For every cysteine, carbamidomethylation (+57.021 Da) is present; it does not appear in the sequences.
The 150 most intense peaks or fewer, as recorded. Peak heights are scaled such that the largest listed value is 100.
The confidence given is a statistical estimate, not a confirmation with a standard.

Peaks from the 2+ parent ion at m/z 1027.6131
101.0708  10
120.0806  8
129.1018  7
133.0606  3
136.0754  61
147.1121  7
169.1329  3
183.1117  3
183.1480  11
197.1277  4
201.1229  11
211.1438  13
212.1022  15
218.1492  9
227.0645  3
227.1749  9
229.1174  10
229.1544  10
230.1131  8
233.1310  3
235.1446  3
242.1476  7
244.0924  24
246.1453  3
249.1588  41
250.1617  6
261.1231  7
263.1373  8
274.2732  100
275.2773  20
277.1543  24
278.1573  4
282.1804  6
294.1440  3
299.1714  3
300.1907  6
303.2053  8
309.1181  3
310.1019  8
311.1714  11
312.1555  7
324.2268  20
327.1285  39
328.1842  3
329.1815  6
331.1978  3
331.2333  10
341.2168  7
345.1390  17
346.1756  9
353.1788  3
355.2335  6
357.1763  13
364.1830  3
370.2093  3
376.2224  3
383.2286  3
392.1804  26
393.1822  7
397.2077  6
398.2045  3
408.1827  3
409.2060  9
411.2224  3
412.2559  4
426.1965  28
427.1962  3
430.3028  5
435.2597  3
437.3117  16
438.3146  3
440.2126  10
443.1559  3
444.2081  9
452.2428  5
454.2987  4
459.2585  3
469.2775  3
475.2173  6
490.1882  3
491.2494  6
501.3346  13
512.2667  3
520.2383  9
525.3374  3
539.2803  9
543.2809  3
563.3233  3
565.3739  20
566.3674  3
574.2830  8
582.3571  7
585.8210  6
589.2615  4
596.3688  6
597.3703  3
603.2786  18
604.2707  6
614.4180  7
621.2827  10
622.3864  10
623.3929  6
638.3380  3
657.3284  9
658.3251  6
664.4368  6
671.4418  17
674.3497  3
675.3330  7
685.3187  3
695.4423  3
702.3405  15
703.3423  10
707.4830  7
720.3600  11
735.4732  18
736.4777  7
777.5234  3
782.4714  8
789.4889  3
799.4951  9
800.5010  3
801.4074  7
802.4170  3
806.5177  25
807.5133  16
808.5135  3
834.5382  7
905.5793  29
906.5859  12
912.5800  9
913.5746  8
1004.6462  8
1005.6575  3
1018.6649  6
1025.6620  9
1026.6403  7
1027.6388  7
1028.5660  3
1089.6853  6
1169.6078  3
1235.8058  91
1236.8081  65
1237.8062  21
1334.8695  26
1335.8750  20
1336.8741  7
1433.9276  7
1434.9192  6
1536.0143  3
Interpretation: YLDQTVVPILLQGLAVLAK (secure, 99%)
Error: -3.4 ppm | Matched intensity: 53% | Species: Homo sapiens | Measured neutral mass: 2053.212 Da | Order taken from the database: Y1-L2, P8-I9
Assigned peaks:
147.1121,y1 +K
218.1492,y2 +A
331.2333,y3 +L
430.3028,y4 +V
501.3346,y5 +A
614.4180,y6 +L
671.4418,y7 +G
799.4951,y8 +Q
912.5800,y9 +L
1025.6620,y10 +L
1235.8058,y12 +PI
1334.8695,y13 +V
1433.9276,y14 +V
277.1543,b2 +YL
392.1804,b3 +D
520.2383,b4 +Q
621.2827,b5 +T
720.3600,b6 +V
129.1018,y1-H2O
201.1229,y2-NH3
782.4714,y8-NH3
603.2786,b5-H2O
604.2707,b5-NH3
702.3405,b6-H2O
801.4074,b7-H2O
249.1588,a2
364.1830,a3
242.1476,internal GLA
282.1804,internal TVV-H2O
299.1714,internal LQG
300.1907,internal TVV
311.1714,internal QTV-H2O
324.2268,internal PIL
327.1285,internal DQT-H2O
329.1815,internal QTV
341.2168,internal GLAV
345.1390,internal DQT
355.2335,internal LLQ
357.1763,internal LDQ
370.2093,internal QGLA
412.2559,internal LLQG
437.3117,internal PILL
444.2081,internal DQTV
622.3864,internal PILLQG
101.0708,imm Q
136.0754,imm Y
250.1617,a2 isotope
278.1573,b2 isotope
393.1822,b3 isotope
438.3146,internal PILL isotope
623.3929,internal PILLQG isotope
703.3423,b6-H2O isotope
800.5010,y8 isotope
802.4170,b7-H2O isotope
1236.8081,y12 isotope
1237.8062,y12 2nd isotope
1335.8750,y13 isotope
1336.8741,y13 2nd isotope
1434.9192,y14 isotope

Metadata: The sample was sourced from Homo sapiens. The sample: run type: fraction series; strain: MHCC97H; material: cells; health: hepatocellular carcinoma; method: Q Exactive, data-dependent LC-MS/MS. Precursors were fragmented using HCD.